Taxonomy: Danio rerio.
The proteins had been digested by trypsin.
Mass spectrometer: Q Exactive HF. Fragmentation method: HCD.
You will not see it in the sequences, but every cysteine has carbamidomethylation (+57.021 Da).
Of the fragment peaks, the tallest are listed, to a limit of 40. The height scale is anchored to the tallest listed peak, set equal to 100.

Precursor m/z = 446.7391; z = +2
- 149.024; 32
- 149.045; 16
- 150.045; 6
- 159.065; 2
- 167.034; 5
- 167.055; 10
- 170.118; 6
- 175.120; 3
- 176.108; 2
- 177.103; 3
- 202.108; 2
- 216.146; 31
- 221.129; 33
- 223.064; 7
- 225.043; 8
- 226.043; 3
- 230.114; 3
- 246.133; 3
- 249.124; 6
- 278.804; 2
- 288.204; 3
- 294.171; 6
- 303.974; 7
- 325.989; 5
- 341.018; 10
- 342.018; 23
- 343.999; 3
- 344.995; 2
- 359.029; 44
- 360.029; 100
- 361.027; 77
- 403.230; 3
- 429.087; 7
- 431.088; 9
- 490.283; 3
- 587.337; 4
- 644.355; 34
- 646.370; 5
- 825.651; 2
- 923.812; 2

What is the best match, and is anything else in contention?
{"TFGPAMIR": 0.99}

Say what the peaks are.
y1 at 175.120; a2 at 221.129; b2 at 249.124; y2 at 288.204; y5++ at 294.171; y4 at 490.283; y5 at 587.337; y6 at 644.355